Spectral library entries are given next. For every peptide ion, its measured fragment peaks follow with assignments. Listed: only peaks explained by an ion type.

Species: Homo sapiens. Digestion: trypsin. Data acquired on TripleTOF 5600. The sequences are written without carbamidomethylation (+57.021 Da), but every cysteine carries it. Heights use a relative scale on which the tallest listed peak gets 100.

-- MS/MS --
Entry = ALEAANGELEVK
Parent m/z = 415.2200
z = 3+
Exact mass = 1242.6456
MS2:
    86.095 100 = L/I immonium
    157.129 94 = a2
    674.360 69 = y6
    147.111 65 = y1
    488.317 63 = y4
    357.213 61 = y3-H2O
    185.129 58 = b2
    771.370 56 = y7-NH3
    456.250 54 = b5
    246.181 50 = y2
    385.204 48 = b4
    375.217 43 = y3
    130.084 41 = y1-NH3
    314.165 37 = b3
    129.100 37 = y1-H2O
    386.191 28 = y7-NH3^2+
    617.344 26 = y5
    627.306 24 = b7
P(correct): 99%

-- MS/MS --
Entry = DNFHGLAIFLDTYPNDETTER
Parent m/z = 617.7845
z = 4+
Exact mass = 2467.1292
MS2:
    961.408 100 = y8
    506.250 74 = y4
    120.082 64 = F immonium
    868.430 58 = b8
    684.308 57 = b6
    750.333 51 = y6
    755.346 42 = b7
    864.361 42 = y7
    86.098 36 = L/I immonium
    175.118 36 = y1
    727.346 36 = a7
    136.075 34 = Y immonium
    943.418 32 = y8-H2O
    481.207 28 = y8^2+
    635.308 18 = y5
    405.209 16 = y3
    472.703 16 = y8-NH3^2+
    1015.483 15 = b9
    847.341 14 = y7-NH3
P(correct): 99%

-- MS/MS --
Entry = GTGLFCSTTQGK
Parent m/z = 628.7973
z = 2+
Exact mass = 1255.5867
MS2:
    928.418 100 = y8
    781.346 66 = y7
    621.317 42 = y6
    433.238 28 = y4
    86.098 26 = L/I immonium
    120.080 26 = F immonium
    534.291 23 = y5
    147.112 23 = y1
    458.240 23 = b5-H2O
    910.417 20 = y8-H2O
    198.089 20 = b3-H2O
    329.185 20 = b4
    464.718 20 = y8^2+
    315.168 17 = y3-NH3
    395.141 17 = FCS internal
    204.135 16 = y2
    332.194 14 = y3
    600.300 13 = y11^2+
    311.160 13 = y6^2+
    1041.516 13 = y9
    604.299 11 = y6-NH3
P(correct): 99%

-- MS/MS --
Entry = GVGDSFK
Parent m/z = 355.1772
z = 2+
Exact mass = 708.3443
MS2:
    553.271 100 = y5
    129.101 53 = a2
    381.219 16 = y3
    157.098 15 = b2
    147.111 10 = y1
    120.081 7 = F immonium
    496.248 6 = y4
    535.254 6 = y5-H2O
    294.180 3 = y2
    363.198 3 = y3-H2O
P(correct): 95%

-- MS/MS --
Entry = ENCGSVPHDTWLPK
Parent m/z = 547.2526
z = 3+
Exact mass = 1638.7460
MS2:
    244.164 100 = y2
    497.263 98 = y8^2+
    759.412 83 = y6
    618.818 51 = y11^2+
    698.848 46 = y12^2+
    448.741 42 = y7^2+
    993.505 39 = y8
    86.098 35 = L/I immonium
    644.369 24 = y5
    226.081 22 = b2-H2O
    451.194 17 = PHDT internal
    129.102 17 = y1-H2O
    305.091 16 = CGS internal
P(correct): 99%